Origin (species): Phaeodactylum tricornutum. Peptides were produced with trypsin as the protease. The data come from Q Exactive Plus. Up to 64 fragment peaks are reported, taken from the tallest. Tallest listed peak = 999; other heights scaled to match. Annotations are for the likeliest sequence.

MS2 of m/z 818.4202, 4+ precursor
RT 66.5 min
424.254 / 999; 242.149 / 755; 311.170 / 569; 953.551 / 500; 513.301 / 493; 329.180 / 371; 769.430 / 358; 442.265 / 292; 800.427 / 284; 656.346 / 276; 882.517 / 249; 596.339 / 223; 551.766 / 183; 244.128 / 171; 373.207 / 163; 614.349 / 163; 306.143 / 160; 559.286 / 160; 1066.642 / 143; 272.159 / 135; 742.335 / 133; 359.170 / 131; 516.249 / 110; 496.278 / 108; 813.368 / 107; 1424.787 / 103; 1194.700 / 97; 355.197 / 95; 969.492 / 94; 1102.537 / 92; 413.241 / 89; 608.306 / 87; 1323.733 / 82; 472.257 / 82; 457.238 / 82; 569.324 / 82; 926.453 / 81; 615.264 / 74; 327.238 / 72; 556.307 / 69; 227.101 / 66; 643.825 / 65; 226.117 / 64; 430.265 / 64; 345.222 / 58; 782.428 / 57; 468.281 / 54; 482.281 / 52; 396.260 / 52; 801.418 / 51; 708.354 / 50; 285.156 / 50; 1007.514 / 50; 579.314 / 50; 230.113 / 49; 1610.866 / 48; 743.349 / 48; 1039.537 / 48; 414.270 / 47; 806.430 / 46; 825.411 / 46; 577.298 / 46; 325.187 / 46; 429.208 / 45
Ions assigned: 345.222 y3, 482.281 y4, 569.324 y5, 285.156 y5^2, 656.346 y6, 769.430 y7, 882.517 y8, 953.551 y9, 1066.642 y10, 1194.700 y11, 1323.733 y12, 1424.787 y13, 1610.866 y14, 242.149 b3, 969.492 b10, 468.281 y9-H2O^2, 325.187 internal-PIN, 355.197 internal-KEP, 413.241 internal-LLGE, 429.208 internal-EGNK
Assignment: AGLLGEGNKEPINM(ox)GYWTEQIAILSSHGLR, good
Chemical formula: C144H228N40O45S
Precursor mass error: +0.4 ppm
Backbone bonds with an ion: 14 of 29
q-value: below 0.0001
Observed mass: 3269.652 Da
Residues whose order the peaks leave open: A1-L3, L4-E10, P11-Y16, G28-R30